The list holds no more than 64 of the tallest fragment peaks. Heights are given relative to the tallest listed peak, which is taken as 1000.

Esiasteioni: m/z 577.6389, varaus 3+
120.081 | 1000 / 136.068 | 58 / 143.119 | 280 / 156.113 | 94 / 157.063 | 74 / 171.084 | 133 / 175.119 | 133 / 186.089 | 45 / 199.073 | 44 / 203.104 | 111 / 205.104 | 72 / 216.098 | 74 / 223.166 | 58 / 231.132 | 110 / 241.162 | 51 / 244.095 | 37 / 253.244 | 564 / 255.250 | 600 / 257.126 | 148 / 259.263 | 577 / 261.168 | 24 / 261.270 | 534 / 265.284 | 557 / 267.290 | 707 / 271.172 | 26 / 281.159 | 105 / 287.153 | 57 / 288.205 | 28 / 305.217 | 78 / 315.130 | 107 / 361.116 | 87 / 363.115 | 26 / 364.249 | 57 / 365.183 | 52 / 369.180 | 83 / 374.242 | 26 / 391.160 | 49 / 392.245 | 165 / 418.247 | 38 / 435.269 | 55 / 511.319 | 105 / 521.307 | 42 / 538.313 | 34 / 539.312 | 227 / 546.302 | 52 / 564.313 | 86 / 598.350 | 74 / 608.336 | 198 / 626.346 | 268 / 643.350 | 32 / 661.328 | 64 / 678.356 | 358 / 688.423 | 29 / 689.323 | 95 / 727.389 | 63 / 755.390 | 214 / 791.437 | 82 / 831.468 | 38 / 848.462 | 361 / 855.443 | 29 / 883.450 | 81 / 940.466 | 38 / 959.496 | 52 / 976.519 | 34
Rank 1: (tmtpro)-SFSEQGINEFLR
Estimated confidence: 0.99
Formula: C71[13C]7H120N18[15N]2O24; Error: -0.6 ppm; Explained intensity: 41%; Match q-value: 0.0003; Termini: one end was not made by the enzyme; Residues whose order the peaks leave open: none
Peak labels:
y_1 +R	175.12
y_2 +L	288.21
y_3 +F	435.27
y_4 +E	564.31
y_5 +N	678.36
y_6 +I	791.44
y_7 +G	848.46
y_8 +Q	976.52
b_1 +(tmtpro)-S	392.25
b_2 +F	539.31
b_3 +S	626.35
b_4 +E	755.39
b_5 +Q	883.45
b_6 +G	940.47
y_2-NH3	271.17
y_3-NH3	418.25
y_4-H2O	546.30
y_5-NH3	661.33
y_8-NH3	959.50
b_2-H2O	521.31
b_3-H2O	608.34
a_1	364.25
a_2	511.32
a_3	598.35
a_4	727.39
int. EQG	315.13
int. NEF	391.16
imm(F)	120.08

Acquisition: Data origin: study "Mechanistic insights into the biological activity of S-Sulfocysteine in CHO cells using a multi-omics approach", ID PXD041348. The specimen is from Cricetulus griseus. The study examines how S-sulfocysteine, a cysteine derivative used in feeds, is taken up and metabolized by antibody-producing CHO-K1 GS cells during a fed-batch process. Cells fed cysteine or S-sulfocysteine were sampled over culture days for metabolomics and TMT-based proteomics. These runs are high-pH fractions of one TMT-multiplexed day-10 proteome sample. The sample: run type: fraction series; strain: CHO-K1 GS; material: cells; extract: tryptic peptides, high pH reversed-phase fraction; fraction: fraction 3. Protein cleavage by trypsin. Spectra were acquired on timsTOF Pro.